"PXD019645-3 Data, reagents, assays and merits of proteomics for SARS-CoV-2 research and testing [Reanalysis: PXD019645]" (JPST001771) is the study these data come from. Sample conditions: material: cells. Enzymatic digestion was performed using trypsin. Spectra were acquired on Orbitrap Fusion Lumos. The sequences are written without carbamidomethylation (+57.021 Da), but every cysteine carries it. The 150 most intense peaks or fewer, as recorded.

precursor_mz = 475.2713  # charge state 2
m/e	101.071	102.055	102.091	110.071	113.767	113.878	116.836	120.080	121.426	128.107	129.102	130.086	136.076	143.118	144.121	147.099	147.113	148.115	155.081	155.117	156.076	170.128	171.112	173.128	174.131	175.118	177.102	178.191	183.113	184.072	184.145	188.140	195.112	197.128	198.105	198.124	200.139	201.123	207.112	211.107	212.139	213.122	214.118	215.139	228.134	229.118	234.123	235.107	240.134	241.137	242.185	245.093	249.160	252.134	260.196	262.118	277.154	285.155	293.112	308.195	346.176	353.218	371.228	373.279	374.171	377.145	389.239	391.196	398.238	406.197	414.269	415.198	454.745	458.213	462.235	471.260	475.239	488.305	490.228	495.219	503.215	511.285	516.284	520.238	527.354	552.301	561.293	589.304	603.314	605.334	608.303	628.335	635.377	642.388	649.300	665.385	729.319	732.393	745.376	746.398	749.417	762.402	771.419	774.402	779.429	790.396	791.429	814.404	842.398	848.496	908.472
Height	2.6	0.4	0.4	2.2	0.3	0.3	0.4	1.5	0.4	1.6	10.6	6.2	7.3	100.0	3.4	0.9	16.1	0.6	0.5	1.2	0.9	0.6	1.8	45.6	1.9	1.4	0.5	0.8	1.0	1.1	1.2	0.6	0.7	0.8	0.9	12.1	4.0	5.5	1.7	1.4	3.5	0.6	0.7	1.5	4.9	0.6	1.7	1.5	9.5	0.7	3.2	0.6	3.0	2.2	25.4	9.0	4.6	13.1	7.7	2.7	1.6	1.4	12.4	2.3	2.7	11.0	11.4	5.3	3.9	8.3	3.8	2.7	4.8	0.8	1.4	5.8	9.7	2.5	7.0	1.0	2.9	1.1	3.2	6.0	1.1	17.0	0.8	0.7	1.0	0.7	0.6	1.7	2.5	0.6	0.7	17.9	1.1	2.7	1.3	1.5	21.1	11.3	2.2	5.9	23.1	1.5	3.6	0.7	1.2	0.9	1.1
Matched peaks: 120.080 [Imm-F] | 129.102 [y1-18] | 130.086 [y1-17] | 147.113 [y1] | 148.115 [y1 iso1] | 173.128 [a2] | 174.131 [a2 iso1] | 183.113 [b2-18] | 201.123 [b2] | 242.185 [y2-18] | 260.196 [y2] | 373.279 [y3] | 377.145 [internal NFD] | 462.235 [b4] | 488.305 [y4] | 490.228 [internal NFDI] | 635.377 [y5] | 732.393 [y6-17] | 749.417 [y6] | 848.496 [y7]
Putative peptide: TVNFDIIK
Conf.: confident, 99%
Elemental formula: C44H72N10O13
Calculated monoisotopic mass: 948.5280 Da
Error: +0.0 ppm
Matched intensity: 29%
Backbone bonds with an ion: 7 of 7
Measured neutral mass: 948.528 Da